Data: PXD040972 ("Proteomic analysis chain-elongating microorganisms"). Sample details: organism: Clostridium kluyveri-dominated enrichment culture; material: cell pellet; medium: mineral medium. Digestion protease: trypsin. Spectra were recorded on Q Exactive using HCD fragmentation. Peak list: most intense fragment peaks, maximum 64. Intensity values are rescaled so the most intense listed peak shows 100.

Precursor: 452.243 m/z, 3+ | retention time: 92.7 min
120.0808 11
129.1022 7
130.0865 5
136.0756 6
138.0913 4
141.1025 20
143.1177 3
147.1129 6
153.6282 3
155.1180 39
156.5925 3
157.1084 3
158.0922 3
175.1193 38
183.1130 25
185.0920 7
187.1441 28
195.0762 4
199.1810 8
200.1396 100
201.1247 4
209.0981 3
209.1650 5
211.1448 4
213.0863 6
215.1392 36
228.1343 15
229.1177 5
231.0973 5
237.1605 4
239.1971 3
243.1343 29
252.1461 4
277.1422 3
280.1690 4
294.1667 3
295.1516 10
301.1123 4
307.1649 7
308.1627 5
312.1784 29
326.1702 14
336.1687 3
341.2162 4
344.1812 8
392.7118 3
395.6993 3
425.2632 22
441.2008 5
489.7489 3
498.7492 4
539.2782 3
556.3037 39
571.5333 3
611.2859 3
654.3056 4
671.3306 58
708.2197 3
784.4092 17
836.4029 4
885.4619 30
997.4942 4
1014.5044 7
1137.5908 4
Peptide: NILETIN(+0.98)MIHR
Posterior probability: 0.99
Next best: none found
Calculated mass: 1353.7075 Da; Share of listed intensity explained: 70%; Bonds covered: 9 of 10; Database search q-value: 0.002; Neutral mass: 1353.707 Da; Order not fixed by the main ion series: N1-I2
Labelled peaks: 156.5925 y(2) 2+, 157.1084 y(1)-H2O, 158.0922 y(1)-NH3, 175.1193 y(1), 187.1441 internal-TI-CO, 200.1396 a(2), 201.1247 internal-IN(+0.98)-CO, 213.0863 internal-ET-H2O, 215.1392 internal-TI, 228.1343 b(2), 229.1177 internal-IN(+0.98), 231.0973 internal-ET, 243.1343 internal-LE, 294.1667 y(2)-H2O, 295.1516 y(2)-NH3, 312.1784 y(2), 326.1702 internal-LET-H2O, 336.1687 y(5) 2+, 341.2162 b(3), 344.1812 internal-LET, 392.7118 y(6) 2+, 425.2632 y(3), 498.7492 y(8)-H2O 2+, 539.2782 y(4)-NH3, 556.3037 y(4), 654.3056 y(5)-NH3, 671.3306 y(5), 784.4092 y(6), 885.4619 y(7), 1014.5044 y(8)